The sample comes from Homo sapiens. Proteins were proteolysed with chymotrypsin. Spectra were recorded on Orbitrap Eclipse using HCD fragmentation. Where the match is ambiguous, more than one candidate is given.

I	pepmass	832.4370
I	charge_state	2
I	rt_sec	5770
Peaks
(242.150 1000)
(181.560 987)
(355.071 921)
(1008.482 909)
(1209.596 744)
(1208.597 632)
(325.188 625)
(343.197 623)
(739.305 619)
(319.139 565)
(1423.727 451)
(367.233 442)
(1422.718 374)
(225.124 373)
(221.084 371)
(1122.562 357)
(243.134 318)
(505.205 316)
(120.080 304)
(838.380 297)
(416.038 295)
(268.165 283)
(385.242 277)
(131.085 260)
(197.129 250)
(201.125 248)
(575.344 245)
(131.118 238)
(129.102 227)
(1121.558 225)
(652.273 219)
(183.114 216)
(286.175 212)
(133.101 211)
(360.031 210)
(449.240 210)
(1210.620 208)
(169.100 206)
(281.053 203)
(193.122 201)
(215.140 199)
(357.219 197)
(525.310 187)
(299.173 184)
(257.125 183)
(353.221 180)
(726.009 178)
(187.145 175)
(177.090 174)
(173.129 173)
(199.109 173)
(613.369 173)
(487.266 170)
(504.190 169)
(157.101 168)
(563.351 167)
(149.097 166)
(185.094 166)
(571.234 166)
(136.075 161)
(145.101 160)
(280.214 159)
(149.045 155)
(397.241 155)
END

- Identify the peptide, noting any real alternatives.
  LQTISIGLVSFGEHY 0.99

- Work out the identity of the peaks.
  imm. F (120.08) | imm. Y (136.08) | b2-NH3+ (225.12) | b2+ (242.15) | y2+ (319.14) | b3-H2O+ (325.19) | b3+ (343.20) | y4+ (505.21) | b5-H2O+ (525.31) | y5+ (652.27) | y6+ (739.31) | y7+ (838.38) | y9+ (1008.48) | y10+ (1121.56) | y11+ (1208.60) | y11+ isotope (1209.60) | y13+ (1422.72) | y13+ isotope (1423.73)

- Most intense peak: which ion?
  At m/z 242.150 the ion is b2+, which denotes the first 2 residues (LQ), charge 1+.

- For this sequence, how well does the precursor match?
  The m/z should be 832.4381 in theory, so the error is -1.4 ppm.

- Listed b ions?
  b2 and b3.